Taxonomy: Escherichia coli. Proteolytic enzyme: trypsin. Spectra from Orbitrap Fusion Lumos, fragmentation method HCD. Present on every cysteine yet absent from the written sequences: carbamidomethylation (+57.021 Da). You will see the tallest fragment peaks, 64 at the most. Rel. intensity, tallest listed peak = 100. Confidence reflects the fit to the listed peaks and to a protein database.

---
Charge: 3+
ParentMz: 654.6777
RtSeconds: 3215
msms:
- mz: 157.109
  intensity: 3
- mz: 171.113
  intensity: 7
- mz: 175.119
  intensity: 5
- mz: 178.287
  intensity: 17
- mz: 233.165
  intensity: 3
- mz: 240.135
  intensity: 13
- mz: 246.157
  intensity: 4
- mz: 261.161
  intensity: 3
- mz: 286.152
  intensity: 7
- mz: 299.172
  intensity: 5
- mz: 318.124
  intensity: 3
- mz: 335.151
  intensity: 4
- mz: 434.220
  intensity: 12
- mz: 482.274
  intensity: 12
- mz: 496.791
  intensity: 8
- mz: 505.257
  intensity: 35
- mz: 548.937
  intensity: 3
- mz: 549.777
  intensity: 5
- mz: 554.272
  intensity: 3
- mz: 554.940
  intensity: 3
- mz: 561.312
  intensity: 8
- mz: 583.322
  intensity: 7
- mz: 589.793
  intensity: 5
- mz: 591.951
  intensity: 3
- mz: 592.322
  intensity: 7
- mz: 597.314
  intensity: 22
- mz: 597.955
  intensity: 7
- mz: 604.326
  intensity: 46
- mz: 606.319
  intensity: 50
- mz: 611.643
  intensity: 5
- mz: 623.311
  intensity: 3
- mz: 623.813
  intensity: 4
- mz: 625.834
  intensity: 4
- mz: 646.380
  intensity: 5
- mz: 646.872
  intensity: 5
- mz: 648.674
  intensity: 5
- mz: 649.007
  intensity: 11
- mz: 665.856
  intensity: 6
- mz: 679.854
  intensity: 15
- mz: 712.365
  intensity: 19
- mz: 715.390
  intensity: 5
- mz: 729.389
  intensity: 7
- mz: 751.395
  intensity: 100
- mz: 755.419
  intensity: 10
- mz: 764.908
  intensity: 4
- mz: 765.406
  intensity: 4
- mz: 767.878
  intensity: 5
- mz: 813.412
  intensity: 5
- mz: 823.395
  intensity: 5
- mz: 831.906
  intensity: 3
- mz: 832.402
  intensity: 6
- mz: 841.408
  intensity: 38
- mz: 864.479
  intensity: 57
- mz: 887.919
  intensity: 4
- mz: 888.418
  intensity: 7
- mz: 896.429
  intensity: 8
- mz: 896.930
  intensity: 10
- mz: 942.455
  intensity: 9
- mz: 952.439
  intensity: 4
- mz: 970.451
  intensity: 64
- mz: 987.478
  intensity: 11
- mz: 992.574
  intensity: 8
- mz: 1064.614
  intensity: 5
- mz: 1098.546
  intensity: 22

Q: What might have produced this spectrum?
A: REPVTEEEKLFVAVCR [0.99]

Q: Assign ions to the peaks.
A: 175.119 is y1, 335.151 is y2, 434.220 is y3, 505.257 is y4, 604.326 is y5, 751.395 is y6, 864.479 is y7, 992.574 is y8, 496.791 is y8++, 561.312 is y9++, 625.834 is y10++, 286.152 is b2, 482.274 is b4, 583.322 is b5, 712.365 is b6, 841.408 is b7, 970.451 is b8, 1098.546 is b9, 549.777 is b9++, 606.319 is b10++, 679.854 is b11++, 729.389 is b12++, 764.908 is b13++, 157.109 is y1-H2O, 318.124 is y2-NH3, 823.395 is b7-H2O, 952.439 is b8-H2O, 597.314 is b10-H2O++, 813.412 is a7, 942.455 is a8, 648.674 is prec-H2O+++, 649.007 is prec-NH3+++, 171.113 is internal-VA, 233.165 is internal-LF-CO, 261.161 is internal-LF, 765.406 is b13++ 13C

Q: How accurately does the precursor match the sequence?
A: Error +3.7 ppm vs. calculated m/z 654.6753.